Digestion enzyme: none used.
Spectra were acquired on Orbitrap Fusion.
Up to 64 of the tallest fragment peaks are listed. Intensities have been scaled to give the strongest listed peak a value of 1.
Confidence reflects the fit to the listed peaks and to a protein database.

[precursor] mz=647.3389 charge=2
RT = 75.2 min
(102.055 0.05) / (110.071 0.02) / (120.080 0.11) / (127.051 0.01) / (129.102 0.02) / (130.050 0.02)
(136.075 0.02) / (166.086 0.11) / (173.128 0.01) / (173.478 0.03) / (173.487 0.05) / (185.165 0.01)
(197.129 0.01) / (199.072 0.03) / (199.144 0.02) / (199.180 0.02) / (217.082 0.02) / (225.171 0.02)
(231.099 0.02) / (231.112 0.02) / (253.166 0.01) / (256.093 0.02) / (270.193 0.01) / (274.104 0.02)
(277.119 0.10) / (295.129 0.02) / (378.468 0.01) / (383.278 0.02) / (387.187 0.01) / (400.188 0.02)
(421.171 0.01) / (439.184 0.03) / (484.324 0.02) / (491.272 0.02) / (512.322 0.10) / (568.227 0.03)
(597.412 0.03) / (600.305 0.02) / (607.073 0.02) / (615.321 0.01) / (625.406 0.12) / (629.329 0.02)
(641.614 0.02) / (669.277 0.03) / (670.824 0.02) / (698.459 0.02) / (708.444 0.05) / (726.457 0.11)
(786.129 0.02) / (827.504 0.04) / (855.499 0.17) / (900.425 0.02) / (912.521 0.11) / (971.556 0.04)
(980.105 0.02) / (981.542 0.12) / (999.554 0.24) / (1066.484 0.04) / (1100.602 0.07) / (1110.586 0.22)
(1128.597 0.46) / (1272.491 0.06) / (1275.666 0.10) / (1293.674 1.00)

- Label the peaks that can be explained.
  y1 = 166.09; y2 = 295.13; y4 = 439.18; y5 = 568.23; y6 = 669.28; b2 = 270.19; b3 = 383.28; b4 = 512.32; b5 = 625.41; b6 = 726.46; b7 = 855.50; b8 = 912.52; b9 = 999.55; b10 = 1128.60; y2-H2O = 277.12; y4-H2O = 421.17; b2-NH3 = 253.17; b6-H2O = 708.44; b9-H2O = 981.54; b9-H2O++ = 491.27; b10-H2O = 1110.59; a4 = 484.32; a5 = 597.41; a6 = 698.46; a7 = 827.50; a9 = 971.56; a10 = 1100.60; p = 1293.67; int SE-H2O = 199.07; int SE = 217.08; int TE = 231.10; int EGS-H2O = 256.09; int EGS = 274.10; imm. E = 102.06; imm. F = 120.08

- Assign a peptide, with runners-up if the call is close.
  - RLLEITEGSEF (very high, 99%)

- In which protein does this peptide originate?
  Iron-sulfur cluster assembly 2 homolog, mitochondrial (ISCA2, Q86U28), residues 59 to 69.

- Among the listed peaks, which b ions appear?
  b2, b3, b4, b5, b6, b7, b8, b9 and b10.